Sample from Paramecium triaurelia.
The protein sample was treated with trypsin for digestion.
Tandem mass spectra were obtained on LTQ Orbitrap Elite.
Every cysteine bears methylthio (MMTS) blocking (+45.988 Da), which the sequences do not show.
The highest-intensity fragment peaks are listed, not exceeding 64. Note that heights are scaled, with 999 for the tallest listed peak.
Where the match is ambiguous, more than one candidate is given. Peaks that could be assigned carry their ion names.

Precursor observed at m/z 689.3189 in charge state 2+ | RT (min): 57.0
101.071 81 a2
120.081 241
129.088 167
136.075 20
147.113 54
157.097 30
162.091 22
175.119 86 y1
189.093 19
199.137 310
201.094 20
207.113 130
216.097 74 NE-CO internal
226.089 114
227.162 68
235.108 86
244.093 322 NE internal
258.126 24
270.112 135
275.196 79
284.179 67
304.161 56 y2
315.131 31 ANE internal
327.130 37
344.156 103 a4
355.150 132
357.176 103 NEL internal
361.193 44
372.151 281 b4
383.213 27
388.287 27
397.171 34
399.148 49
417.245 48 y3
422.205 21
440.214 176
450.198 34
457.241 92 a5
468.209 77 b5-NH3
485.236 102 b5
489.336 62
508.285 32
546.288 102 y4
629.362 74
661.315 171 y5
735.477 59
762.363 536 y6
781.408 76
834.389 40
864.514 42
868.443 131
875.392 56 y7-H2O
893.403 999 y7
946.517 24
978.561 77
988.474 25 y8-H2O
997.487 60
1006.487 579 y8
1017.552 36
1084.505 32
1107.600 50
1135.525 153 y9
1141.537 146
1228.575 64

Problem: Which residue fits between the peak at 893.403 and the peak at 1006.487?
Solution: It works out to 113.084, which fits leucine or isoleucine (L/I) (residue mass 113.084).

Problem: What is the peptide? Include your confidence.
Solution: GANELMTDEIER
Confidence: near certain

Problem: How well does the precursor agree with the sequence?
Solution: Computed m/z 689.3194, giving -0.7 ppm error.

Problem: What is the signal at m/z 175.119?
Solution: The peak at m/z 175.119 is the ion y1, which here means the last residue (R), charge 1+.